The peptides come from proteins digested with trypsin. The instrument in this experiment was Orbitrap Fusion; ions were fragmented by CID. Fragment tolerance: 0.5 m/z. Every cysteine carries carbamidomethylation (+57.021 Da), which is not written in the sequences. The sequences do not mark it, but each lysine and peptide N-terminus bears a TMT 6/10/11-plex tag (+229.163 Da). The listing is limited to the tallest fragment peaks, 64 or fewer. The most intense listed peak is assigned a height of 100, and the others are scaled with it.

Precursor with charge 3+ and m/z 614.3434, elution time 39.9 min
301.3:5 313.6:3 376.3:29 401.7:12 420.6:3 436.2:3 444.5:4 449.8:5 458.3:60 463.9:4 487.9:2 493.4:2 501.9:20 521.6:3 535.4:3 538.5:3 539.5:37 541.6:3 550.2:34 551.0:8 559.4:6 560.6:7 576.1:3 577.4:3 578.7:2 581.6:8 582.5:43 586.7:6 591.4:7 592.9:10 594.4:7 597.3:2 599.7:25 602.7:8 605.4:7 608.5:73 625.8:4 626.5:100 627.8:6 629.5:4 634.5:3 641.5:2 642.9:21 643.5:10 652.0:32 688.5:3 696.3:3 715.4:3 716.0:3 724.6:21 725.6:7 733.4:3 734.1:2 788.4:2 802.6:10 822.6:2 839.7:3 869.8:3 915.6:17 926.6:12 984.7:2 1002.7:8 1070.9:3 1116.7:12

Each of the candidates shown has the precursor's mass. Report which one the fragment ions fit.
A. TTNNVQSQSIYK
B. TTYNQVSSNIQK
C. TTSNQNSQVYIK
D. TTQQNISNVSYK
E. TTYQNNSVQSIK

Result: D, TTQQNISNVSYK. Matched ions (b and y): 5 for A, 1 for B, 2 for C, 17 for D and 3 for E.

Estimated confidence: 99%
Fragment ions: y1 at 376.3, b6++ at 458.3, y6++ at 463.9, b7++ at 501.9, y2 at 539.5, b8-H2O++ at 550.2, b3 at 560.6, y8++ at 577.4, b9-H2O++ at 599.7, y3 at 626.5, y9++ at 641.5, b10-H2O++ at 642.9, b10++ at 652.0, b4 at 688.5, b11-H2O++ at 724.6, b5 at 802.6, y5-NH3 at 822.6, y5 at 839.7, b6 at 915.6, y6 at 926.6, b7-H2O at 984.7, b7 at 1002.7, b8 at 1116.7